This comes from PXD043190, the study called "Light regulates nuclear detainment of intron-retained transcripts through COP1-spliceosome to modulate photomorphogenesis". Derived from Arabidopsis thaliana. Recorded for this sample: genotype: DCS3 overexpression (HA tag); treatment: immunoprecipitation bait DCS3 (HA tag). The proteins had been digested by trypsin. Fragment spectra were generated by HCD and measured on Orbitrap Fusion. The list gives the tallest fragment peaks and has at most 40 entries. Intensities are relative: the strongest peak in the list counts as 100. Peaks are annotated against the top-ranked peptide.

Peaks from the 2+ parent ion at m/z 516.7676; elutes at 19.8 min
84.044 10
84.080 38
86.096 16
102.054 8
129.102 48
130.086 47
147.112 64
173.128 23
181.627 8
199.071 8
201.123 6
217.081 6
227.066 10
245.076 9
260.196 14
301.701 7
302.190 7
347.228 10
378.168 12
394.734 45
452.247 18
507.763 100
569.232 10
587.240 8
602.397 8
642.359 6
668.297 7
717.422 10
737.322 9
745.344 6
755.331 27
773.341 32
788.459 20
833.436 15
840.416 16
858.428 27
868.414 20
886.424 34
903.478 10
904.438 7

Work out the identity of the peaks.
147.112  y1
260.196  y2
347.228  y3
602.397  y5
301.701  y5^2
717.422  y6
788.459  y7
394.734  y7^2
903.478  y8
452.247  y8^2
245.076  b2
587.240  b5
773.341  b7
886.424  b8
129.102  y1-H2O
130.086  y1-NH3
227.066  b2-H2O
569.232  b5-H2O
668.297  b6-H2O
755.331  b7-H2O
378.168  b7-H2O^2
868.414  b8-H2O
102.054  a1
217.081  a2
745.344  a7
858.428  a8
507.763  p-H2O^2
173.128  internal-SL-CO
201.123  internal-SL
84.044  imm. E-H2O
84.080  imm. K-NH3
86.096  imm. L/I

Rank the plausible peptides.
EDADRVSLK
Confidence in the match: firm
Other candidates: none in contention